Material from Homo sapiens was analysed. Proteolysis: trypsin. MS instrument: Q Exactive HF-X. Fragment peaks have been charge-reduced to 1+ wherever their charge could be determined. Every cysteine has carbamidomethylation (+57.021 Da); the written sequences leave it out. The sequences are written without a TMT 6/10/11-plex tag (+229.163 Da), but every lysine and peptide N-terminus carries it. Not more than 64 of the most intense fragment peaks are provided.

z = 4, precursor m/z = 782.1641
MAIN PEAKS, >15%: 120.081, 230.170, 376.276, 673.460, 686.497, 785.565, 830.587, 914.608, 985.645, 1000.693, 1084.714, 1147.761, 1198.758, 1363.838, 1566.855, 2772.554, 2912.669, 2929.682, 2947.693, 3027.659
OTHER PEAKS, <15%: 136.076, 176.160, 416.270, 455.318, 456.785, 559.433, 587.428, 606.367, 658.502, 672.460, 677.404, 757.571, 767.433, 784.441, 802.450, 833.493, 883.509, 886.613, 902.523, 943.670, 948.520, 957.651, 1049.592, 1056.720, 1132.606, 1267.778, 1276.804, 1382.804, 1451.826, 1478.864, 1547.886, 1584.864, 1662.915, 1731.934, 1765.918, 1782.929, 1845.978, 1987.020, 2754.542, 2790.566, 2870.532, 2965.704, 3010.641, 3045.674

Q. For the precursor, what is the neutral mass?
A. 3124.627 Da = 4 × (m/z − 1.00728).

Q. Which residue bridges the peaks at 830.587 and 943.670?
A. The gap is 113.083, which matches leucine or isoleucine (L/I), residue mass 113.084.

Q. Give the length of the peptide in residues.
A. 19 residues.

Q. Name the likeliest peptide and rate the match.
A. KVVEAVNS(+79.97)DS(+79.97)DSEFGIPKK
Certainty: probable, 95%

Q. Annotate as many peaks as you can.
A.
y1 376.276
y3 830.587
y4 943.670
y5 1000.693
y6 1147.761
y7 1276.804
y8 1363.838
y9 1478.864
b1 587.428
b2 686.497
b3 785.565
b4 914.608
b5 985.645
b6 1084.714
b7 1198.758
y10-H3PO4 1547.886
y11-H3PO4 1662.915
b8-H3PO4 1267.778
b9-H3PO4 1382.804
a1 559.433
a2 658.502
a3 757.571
a4 886.613
a5 957.651
a6 1056.720
internal-PK 455.318
Imm-F 120.081
tag ion 230.170

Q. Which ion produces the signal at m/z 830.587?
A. m/z 830.587: y3, the last 3 residues (PKK), charge 1+.

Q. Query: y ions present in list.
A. y1, y3, y4, y5, y6, y7, y8 and y9.